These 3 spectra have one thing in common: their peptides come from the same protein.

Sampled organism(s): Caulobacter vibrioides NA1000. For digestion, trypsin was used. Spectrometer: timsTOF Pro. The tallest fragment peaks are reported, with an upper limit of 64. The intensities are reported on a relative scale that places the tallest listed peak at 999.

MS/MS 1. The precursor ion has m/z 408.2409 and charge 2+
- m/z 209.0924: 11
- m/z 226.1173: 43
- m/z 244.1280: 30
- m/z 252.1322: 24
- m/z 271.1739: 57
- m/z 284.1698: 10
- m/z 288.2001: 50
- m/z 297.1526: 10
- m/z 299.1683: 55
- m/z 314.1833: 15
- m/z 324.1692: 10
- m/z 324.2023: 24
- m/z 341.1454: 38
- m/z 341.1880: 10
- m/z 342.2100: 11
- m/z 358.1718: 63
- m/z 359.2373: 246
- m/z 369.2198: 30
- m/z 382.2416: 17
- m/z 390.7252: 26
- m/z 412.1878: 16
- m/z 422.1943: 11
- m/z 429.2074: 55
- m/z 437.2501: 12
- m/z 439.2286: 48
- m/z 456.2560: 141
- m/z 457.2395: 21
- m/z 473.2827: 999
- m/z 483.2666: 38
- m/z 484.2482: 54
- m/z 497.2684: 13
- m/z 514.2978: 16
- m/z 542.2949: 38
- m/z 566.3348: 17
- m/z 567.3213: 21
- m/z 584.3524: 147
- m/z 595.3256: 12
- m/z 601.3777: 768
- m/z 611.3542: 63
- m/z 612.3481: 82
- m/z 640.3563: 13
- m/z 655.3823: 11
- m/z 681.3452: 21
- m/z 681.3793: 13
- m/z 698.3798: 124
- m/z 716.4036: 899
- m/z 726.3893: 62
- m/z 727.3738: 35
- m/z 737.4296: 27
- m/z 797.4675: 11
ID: VDKNAIR (prob. 99%)
Assigned peaks: y4+ 473.2827; y6+ 716.4036; y5+ 601.3777; y3+ 359.2373; y5-NH3+ 584.3524; y4-NH3+ 456.2560; internal-DKN 358.1718; y2-NH3+ 271.1739; internal-DKNA 429.2074; internal-NAI 299.1683; y2+ 288.2001; b4-H2O+ 439.2286; internal-DK 244.1280; b4+ 457.2395; internal-KNA 314.1833; y3-NH3+ 342.2100

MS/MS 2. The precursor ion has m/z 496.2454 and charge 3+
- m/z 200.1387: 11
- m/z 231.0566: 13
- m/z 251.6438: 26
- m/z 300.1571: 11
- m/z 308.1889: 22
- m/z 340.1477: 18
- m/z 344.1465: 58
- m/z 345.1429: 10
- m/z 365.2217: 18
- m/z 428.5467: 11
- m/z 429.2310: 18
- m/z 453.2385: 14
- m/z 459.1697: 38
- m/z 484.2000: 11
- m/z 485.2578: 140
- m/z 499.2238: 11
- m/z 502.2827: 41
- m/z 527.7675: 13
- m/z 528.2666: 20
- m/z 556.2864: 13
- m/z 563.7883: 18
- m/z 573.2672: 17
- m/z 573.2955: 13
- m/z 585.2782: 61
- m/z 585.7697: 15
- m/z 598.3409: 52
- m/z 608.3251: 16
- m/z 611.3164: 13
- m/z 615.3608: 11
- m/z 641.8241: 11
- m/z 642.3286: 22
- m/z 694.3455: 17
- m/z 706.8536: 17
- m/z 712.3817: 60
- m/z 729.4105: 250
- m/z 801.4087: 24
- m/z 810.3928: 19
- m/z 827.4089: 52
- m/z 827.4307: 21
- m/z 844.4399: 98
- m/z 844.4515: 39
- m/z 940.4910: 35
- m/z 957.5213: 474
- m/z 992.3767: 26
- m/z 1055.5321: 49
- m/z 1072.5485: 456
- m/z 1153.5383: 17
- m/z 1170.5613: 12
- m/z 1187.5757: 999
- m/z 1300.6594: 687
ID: GEIDDIDNLGNRR (prob. 99%)
Assigned peaks: y10+ 1187.5757; y11+ 1300.6594; y8+ 957.5213; y9+ 1072.5485; y6+ 729.4105; y4-NH3+ 485.2578; y7+ 844.4399; y10-H2O++ 585.2782; y6-NH3+ 712.3817; internal-IDD 344.1465; y7-NH3+ 827.4089; y5-NH3+ 598.3409; y9-NH3+ 1055.5321; y4+ 502.2827; internal-DDID 459.1697; y8-NH3+ 940.4910; y4++ 251.6438; y5++ 308.1889; y11-NH3++ 642.3286; y9-NH3++ 528.2666; y12-NH3++ 706.8536; y10-NH3++ 585.7697; y9-H2O++ 527.7675; y10-NH3+ 1170.5613; b3+ 300.1571; y11-H2O++ 641.8241; y5+ 615.3608

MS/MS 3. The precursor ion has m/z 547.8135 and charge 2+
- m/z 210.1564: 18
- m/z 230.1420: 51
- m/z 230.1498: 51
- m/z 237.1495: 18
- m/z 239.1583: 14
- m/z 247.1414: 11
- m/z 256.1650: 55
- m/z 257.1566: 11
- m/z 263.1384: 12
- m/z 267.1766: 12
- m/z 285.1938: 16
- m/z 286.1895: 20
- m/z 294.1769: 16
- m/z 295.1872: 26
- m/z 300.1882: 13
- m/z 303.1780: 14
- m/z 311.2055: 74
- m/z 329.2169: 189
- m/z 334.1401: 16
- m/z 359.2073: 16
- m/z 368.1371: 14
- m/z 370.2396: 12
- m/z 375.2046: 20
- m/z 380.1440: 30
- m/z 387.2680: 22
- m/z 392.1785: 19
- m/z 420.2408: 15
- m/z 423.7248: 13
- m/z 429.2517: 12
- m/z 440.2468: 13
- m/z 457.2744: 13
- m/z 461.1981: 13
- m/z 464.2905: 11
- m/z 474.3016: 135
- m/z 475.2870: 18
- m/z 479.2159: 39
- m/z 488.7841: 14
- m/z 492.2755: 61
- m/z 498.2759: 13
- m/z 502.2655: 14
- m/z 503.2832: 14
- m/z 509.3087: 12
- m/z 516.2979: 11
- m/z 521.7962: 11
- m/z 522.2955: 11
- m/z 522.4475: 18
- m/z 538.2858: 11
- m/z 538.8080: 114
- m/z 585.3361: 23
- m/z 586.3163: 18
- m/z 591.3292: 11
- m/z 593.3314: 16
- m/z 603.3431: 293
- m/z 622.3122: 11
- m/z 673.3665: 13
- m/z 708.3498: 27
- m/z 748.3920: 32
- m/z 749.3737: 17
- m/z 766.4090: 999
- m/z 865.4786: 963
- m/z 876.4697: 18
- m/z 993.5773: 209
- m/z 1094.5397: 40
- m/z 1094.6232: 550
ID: TKVYESIVR (prob. 99%)
Assigned peaks: y6+ 766.4090; y7+ 865.4786; precursor+ 1094.6232; y5+ 603.3431; y8+ 993.5773; b3+ 329.2169; y4+ 474.3016; precursor-H2O++ 538.8080; b3-H2O+ 311.2055; b4+ 492.2755; b2+ 230.1498; y6-H2O+ 748.3920; internal-YES 380.1440; b6+ 708.3498; y5-H2O+ 585.3361; y3+ 387.2680; internal-VYE 392.1785; y5-NH3+ 586.3163; y6-NH3+ 749.3737; y8-NH3++ 488.7841; y4-NH3+ 457.2744; internal-SIV 300.1882; internal-VY 263.1384; y3-NH3+ 370.2396; y2-NH3+ 257.1566

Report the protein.
DNA-directed RNA polymerase subunit beta (rpoB, B8GZW7).

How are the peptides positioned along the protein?
VDKNAIR (361-367), GEIDDIDNLGNRR (448-460), TKVYESIVR (1316-1324).

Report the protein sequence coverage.
29 of the 1356 residues, or 2%.